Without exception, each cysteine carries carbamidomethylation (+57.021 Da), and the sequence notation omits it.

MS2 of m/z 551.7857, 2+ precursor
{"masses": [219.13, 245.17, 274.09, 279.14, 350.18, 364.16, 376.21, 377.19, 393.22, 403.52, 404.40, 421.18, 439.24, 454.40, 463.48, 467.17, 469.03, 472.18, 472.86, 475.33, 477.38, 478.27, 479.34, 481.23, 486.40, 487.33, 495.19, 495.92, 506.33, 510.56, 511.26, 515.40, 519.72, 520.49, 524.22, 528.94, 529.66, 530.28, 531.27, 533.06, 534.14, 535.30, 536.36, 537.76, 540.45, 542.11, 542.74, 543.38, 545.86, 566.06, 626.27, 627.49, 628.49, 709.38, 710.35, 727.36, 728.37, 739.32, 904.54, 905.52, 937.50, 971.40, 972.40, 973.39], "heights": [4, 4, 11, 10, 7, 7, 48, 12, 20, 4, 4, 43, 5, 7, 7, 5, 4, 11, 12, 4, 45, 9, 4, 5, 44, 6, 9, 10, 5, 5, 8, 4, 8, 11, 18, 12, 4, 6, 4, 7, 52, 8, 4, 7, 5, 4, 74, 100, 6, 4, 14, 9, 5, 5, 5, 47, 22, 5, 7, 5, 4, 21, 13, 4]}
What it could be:
#1 LHIDM(ox)TPFL (99%)
Elemental formula: C51H79N11O14S
Precursor mass error: +3.6 ppm
Share of listed intensity explained: 43%
Bonds covered: 6 of 8
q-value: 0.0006
Measured neutral mass: 1101.557 Da
Order taken from the database: H2-I3, D4-M5
Assigned peaks: 542.74 prec-H2O²⁺, 376.21 y3, 727.36 b6, 477.38 y4, 486.40 b8²⁺ or y8-H2O²⁺, 728.37 b6+i, 971.40 b8, 626.27 b5, 972.40 b8+i, 377.19 y3+i, 279.14 y2, 478.27 y4+i, 495.19 y8²⁺, 739.32 y6, 709.38 b6-H2O

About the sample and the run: Experimental condition: run type: standard; material: synthetic tryptic peptide pool. Which instrument and fragmentation? Orbitrap Fusion ETD and CID. Fragment tolerance: 0.5 m/z. Origin: chemical peptide synthesis.